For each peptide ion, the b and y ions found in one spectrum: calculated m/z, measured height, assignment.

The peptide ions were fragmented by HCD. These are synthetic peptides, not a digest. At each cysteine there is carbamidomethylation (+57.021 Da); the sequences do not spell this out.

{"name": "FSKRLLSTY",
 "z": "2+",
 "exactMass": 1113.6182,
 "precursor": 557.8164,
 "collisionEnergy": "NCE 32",
 "mz_array": [182.0812, 235.1077, 283.1288, 370.1609, 373.2396, 416.7556, 440.7662, 467.2794, 484.2822, 519.3038, 632.3879, 745.4719, 752.4301, 832.5040, 880.5251, 933.5516, 967.5571],
 "intensity_array": [100, 9, 44, 6, 8, 7, 14, 17, 19, 9, 12, 57, 15, 20, 22, 17, 23],
 "annotation": ["y1", "b2", "y2", "y3", "b6^2", "b7^2", "y7^2", "b8^2", "y8^2", "b4", "b5", "b6", "y6", "b7", "y7", "b8", "y8"]}

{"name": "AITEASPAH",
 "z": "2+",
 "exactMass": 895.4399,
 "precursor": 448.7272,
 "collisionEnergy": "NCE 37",
 "mz_array": [156.0768, 185.1284, 206.1030, 227.1139, 286.1761, 324.1666, 411.1987, 482.2358, 611.2784, 712.3260],
 "intensity_array": [100, 21, 1, 17, 4, 67, 20, 15, 6, 12],
 "annotation": ["y1", "b2", "y4^2", "y2", "b3", "y3", "y4", "y5", "y6", "y7"]}

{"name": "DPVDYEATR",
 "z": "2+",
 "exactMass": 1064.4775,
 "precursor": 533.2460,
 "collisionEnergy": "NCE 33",
 "mz_array": [175.1190, 213.0870, 276.1666, 312.1554, 347.2037, 427.1823, 475.7325, 476.2463, 639.3097, 754.3366, 853.4050, 950.4578],
 "intensity_array": [15, 40, 3, 17, 14, 11, 15, 25, 44, 100, 35, 2],
 "annotation": ["y1", "b2", "y2", "b3", "y3", "b4", "y8^2", "y4", "y5", "y6", "y7", "y8"]}

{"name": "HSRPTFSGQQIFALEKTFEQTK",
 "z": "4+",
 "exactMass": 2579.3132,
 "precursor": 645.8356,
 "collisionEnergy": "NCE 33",
 "mz_array": [147.1128, 225.0982, 248.1605, 398.8837, 435.7145, 441.2400, 462.9019, 499.7438, 562.3033, 563.7731, 579.2997, 597.8219, 620.3151, 652.3301, 671.3561, 693.8493, 729.3679, 753.3777, 850.4312, 881.4727, 1010.5153, 1123.5994, 1194.6365],
 "intensity_array": [37, 7, 11, 7, 9, 9, 6, 27, 6, 100, 8, 13, 50, 16, 8, 21, 40, 38, 8, 20, 16, 13, 9],
 "annotation": ["y1", "b2", "y2", "y10^3", "b8^2", "y7^2", "b12^3", "b9^2", "y9^2", "b10^2", "b5", "y10^2", "b11^2", "y5", "y11^2", "b12^2", "b13^2", "y6", "b15^2", "y7", "y8", "y9", "y10"]}

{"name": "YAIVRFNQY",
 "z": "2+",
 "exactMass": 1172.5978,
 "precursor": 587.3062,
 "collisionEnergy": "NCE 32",
 "mz_array": [182.0812, 235.1077, 310.1397, 348.1918, 496.7693, 603.3613, 727.3522, 750.4297, 826.4206, 864.4727, 939.5047, 992.5312, 1010.5418],
 "intensity_array": [26, 67, 4, 10, 2, 14, 25, 4, 68, 27, 100, 14, 43],
 "annotation": ["y1", "b2", "y2", "b3", "b8^2", "b5", "y5", "b6", "y6", "b7", "y7", "b8", "y8"]}

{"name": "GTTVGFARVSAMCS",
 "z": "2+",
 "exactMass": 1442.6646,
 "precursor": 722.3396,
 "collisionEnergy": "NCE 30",
 "mz_array": [106.0499, 159.0764, 260.1241, 266.0805, 359.1925, 397.1210, 416.2140, 468.1581, 524.2827, 555.1901, 654.2585, 790.4206, 810.3597, 881.3968, 889.4890, 976.5211, 1028.4652, 1047.5582, 1085.4867, 1178.5986, 1184.5551, 1285.6028],
 "intensity_array": [2, 3, 7, 79, 4, 13, 2, 3, 1, 1, 1, 9, 12, 24, 9, 15, 22, 24, 100, 43, 16, 5],
 "annotation": ["y1", "b2", "b3", "y2", "b4", "y3", "b5", "y4", "b11^2", "y5", "y6", "b8", "y7", "y8", "b9", "b10", "y9", "b11", "y10", "b12", "y11", "y12"]}

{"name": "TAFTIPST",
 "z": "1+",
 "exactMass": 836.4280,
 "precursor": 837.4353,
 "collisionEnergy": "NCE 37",
 "mz_array": [173.0921, 207.0975, 304.1503, 320.1605, 417.2344, 421.2082, 534.2922],
 "intensity_array": [100, 14, 54, 57, 4, 30, 2],
 "annotation": ["b2", "y2", "y3", "b3", "y4", "b4", "b5"]}

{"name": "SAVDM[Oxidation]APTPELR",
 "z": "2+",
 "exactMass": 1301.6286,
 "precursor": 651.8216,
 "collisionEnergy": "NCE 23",
 "mz_array": [159.0764, 175.1190, 258.1448, 288.2030, 356.7030, 373.1718, 417.2456, 465.7393, 514.2984, 520.2072, 523.2527, 572.7870, 591.2443, 608.3055, 615.3461, 688.2971, 712.3988, 783.4359, 789.3447, 886.3975, 930.4713, 1015.4401, 1045.4983, 1128.5242, 1144.5667],
 "intensity_array": [8, 4, 9, 6, 1, 8, 1, 5, 24, 11, 18, 32, 33, 3, 4, 1, 100, 29, 10, 1, 12, 2, 25, 2, 3],
 "annotation": ["b2", "y1", "b3", "y2", "y6^2", "b4", "y3", "y8^2", "y4", "b5", "y9^2", "y10^2", "b6", "y11^2", "y5", "b7", "y6", "y7", "b8", "b9", "y8", "b10", "y9", "b11", "y10"]}

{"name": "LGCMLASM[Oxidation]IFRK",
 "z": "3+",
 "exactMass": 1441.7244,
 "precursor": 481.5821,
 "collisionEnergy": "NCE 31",
 "mz_array": [147.1128, 171.1128, 282.1868, 303.2139, 331.1435, 355.7045, 399.2206, 434.7391, 450.2823, 462.1839, 491.2811, 556.8014, 563.3664, 636.8167, 665.3275, 710.4018, 797.4338, 868.4709, 981.5550, 1112.5955],
 "intensity_array": [25, 36, 5, 16, 32, 6, 32, 31, 28, 12, 50, 50, 25, 39, 100, 13, 51, 78, 38, 15],
 "annotation": ["y1", "b2", "y4^2", "y2", "b3", "y5^2", "y6^2", "y7^2", "y3", "b4", "y8^2", "y9^2", "y4", "y10^2", "y11^2", "y5", "y6", "y7", "y8", "y9"]}

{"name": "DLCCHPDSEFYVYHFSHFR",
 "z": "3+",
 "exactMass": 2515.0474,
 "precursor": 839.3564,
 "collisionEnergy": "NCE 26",
 "mz_array": [175.1190, 389.1489, 415.7065, 497.2381, 546.2783, 686.2385, 693.3467, 701.8382, 712.7659, 762.3001, 830.4056, 867.3890, 912.3613, 915.9153, 984.4448, 985.8954, 993.4689, 1064.4601, 1114.3928, 1144.4755, 1261.4612, 1424.5245, 1523.5930],
 "intensity_array": [7, 8, 18, 15, 19, 22, 41, 8, 6, 8, 80, 4, 19, 100, 26, 7, 31, 13, 5, 8, 6, 8, 6],
 "annotation": ["y1", "b3", "y6^2", "y7^2", "y4", "b5", "y5", "y10^2", "b11^2", "b12^2", "y6", "y13^2", "b14^2", "y14^2", "y15^2", "b15^2", "y7", "y16^2", "b9", "y17^2", "b10", "b11", "b12"]}

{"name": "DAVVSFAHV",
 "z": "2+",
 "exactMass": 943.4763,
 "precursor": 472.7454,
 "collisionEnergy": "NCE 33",
 "mz_array": [118.0863, 187.0713, 255.1452, 286.1397, 326.1823, 330.1792, 379.7134, 385.2082, 473.2507, 560.2827, 659.3511, 758.4196],
 "intensity_array": [1, 92, 100, 40, 29, 1, 1, 2, 15, 79, 64, 13],
 "annotation": ["y1", "b2", "y2", "b3", "y3", "y6^2", "y7^2", "b4", "y4", "y5", "y6", "y7"]}

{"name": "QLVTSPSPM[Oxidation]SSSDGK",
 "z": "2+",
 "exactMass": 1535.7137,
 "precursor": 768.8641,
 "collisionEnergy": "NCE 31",
 "mz_array": [147.1128, 204.1343, 242.1499, 319.1612, 341.2183, 406.1932, 412.6764, 442.2660, 493.2253, 504.7188, 529.2980, 548.2348, 580.2573, 824.3455, 911.3775, 1008.4302, 1095.4623, 1196.5100, 1295.5784],
 "intensity_array": [3, 15, 66, 4, 44, 5, 8, 3, 6, 21, 4, 11, 13, 46, 10, 100, 39, 55, 30],
 "annotation": ["y1", "y2", "b2", "y3", "b3", "y4", "y8^2", "b4", "y5", "y10^2", "b5", "y11^2", "y6", "y8", "y9", "y10", "y11", "y12", "y13"]}

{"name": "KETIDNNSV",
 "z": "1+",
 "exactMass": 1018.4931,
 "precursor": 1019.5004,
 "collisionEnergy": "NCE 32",
 "mz_array": [258.1448, 359.1925, 472.2766, 548.2311, 587.3035, 661.3151, 701.3464, 762.3629, 815.3893, 902.4214],
 "intensity_array": [32, 24, 43, 6, 100, 8, 29, 9, 32, 26],
 "annotation": ["b2", "b3", "b4", "y5", "b5", "y6", "b6", "y7", "b7", "b8"]}

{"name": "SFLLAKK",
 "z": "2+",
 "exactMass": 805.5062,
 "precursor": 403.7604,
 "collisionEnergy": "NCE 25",
 "mz_array": [147.1128, 230.1681, 235.1077, 275.2078, 286.7101, 346.2449, 348.1918, 360.2444, 459.3289, 461.2758, 532.3130, 572.4130, 660.4079, 719.4814],
 "intensity_array": [7, 1, 48, 7, 7, 19, 15, 13, 46, 2, 1, 100, 1, 4],
 "annotation": ["y1", "y4^2", "b2", "y2", "y5^2", "y3", "b3", "y6^2", "y4", "b4", "b5", "y5", "b6", "y6"]}